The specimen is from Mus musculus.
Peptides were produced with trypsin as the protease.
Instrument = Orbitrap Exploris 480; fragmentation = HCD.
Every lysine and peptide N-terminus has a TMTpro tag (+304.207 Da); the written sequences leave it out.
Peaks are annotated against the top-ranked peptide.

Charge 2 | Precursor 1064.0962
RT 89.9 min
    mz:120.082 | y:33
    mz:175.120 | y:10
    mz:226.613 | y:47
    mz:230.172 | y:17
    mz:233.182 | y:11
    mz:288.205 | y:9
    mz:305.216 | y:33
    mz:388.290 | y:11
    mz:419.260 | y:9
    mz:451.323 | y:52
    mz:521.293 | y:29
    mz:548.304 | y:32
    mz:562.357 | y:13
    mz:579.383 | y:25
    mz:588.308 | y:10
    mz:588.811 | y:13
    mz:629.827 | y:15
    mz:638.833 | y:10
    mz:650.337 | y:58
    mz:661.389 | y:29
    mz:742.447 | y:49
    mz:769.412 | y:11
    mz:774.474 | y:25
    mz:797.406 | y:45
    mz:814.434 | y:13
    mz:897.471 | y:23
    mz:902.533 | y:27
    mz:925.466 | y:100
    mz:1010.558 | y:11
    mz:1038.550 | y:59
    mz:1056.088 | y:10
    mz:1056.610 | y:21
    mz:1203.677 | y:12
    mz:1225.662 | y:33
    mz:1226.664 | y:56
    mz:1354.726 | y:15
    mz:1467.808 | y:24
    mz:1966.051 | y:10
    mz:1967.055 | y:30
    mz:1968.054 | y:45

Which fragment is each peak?
175.120 → y1
288.205 → y2
521.293 → y9²⁺
1225.662 → y11
419.260 → b1
548.304 → b2
661.389 → b3
774.474 → b4
902.533 → b5
305.216 → intact tag

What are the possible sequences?
NEILQPSLQGPQTELR (confident)

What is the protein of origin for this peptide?
Kelch-like protein 22 (Klhl22, Q99JN2), residues 279 to 294.

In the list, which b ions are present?
b1, b2, b3, b4 and b5.

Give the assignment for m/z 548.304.
m/z 548.304, ion b2, the first 2 residues (NE), charge 1+.